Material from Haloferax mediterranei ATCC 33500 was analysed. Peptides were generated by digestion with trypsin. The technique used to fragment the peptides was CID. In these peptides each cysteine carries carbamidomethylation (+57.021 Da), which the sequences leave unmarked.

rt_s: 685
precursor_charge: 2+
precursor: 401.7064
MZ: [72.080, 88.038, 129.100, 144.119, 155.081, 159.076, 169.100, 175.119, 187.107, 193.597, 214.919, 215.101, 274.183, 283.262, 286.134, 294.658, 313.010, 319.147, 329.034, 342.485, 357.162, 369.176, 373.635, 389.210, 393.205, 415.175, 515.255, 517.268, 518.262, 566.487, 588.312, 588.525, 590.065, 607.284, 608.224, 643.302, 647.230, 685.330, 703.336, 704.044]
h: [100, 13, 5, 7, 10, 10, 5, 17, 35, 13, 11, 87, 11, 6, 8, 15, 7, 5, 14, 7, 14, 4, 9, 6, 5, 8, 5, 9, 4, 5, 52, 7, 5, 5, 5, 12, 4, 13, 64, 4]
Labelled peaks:
175.12 → y1
274.18 → y2
517.27 → y4
588.31 → y5
294.66 → y5^2
703.34 → y6
215.10 → b2
415.18 → b4
685.33 → y6-H2O
187.11 → a2
72.08 → V immonium
88.04 → D immonium
Best candidate: VDAENVR (99%)
Precursor error: +0.2 ppm
Backbone bonds with an ion: 6 of 6
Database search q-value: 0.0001
From protein: Large ribosomal subunit protein eL31 (rpl31R, I3R0V9)
Observed mass: 801.398 Da
Order not shown by the fragments: none